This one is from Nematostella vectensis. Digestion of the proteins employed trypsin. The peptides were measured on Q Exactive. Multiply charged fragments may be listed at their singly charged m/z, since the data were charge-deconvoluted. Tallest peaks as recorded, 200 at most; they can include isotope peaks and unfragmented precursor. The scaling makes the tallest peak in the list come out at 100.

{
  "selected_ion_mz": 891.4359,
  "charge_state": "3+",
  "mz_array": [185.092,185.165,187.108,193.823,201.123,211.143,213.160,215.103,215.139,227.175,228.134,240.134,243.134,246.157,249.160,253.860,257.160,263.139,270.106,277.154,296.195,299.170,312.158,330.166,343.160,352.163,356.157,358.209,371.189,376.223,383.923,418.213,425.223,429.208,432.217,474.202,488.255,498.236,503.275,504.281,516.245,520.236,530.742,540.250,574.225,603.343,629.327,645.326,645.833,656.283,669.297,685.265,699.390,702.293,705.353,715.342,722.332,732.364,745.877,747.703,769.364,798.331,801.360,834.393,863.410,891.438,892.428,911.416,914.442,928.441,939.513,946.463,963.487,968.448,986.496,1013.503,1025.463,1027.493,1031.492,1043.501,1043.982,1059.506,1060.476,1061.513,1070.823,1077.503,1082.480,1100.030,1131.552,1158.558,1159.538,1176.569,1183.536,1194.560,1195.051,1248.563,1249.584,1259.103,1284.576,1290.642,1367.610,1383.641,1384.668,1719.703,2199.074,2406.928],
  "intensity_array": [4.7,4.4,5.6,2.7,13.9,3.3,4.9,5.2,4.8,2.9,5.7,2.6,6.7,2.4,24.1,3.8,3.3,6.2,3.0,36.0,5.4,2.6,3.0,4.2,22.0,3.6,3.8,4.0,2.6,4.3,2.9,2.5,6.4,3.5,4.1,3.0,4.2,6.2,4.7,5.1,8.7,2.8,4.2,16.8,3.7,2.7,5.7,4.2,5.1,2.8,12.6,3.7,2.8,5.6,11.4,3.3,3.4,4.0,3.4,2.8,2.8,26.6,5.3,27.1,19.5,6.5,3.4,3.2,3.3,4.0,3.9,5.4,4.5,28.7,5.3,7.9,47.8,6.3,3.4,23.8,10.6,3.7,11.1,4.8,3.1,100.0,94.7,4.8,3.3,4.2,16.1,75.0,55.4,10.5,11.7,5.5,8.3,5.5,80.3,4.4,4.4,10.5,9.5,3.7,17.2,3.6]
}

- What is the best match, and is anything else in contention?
  YLVQNNMVDVLVTTGGGIEEDFMK [99%]

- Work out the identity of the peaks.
  y3: 425.223
y4: 540.250
y5: 669.297
y6: 798.331
y7: 911.416
y8: 968.448
y9: 1025.463
y10: 1082.480
y11: 1183.536
y12: 1284.576
y13: 1383.641
b2: 277.154
b3: 376.223
b4: 504.281
b6: 732.364
b7: 863.410
b9: 1077.503
b10: 1176.569
b3-H2O: 358.209
b6-NH3: 715.342
b9-H2O: 1059.506
b9-NH3: 1060.476
b10-H2O: 1158.558
b10-NH3: 1159.538
a2: 249.160
p+++: 891.438
internal-LV-CO: 185.165
internal-VD-CO: 187.108
internal-VT: 201.123
internal-LV: 213.160
internal-VD: 215.103
internal-IE-CO: 215.139
internal-VQ: 228.134
internal-IE: 243.134

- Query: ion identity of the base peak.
  m/z 1077.503 = b9; the first 9 residues (YLVQNNMVD), charge 1+.

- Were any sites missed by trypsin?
  Count: 0.

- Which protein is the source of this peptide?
  deoxyhypusine synthase (NEMVEDRAFT_v1g172583, A7SNR4), residues 118 to 141.

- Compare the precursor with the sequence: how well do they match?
  Expected m/z 891.4364; deviation -0.5 ppm.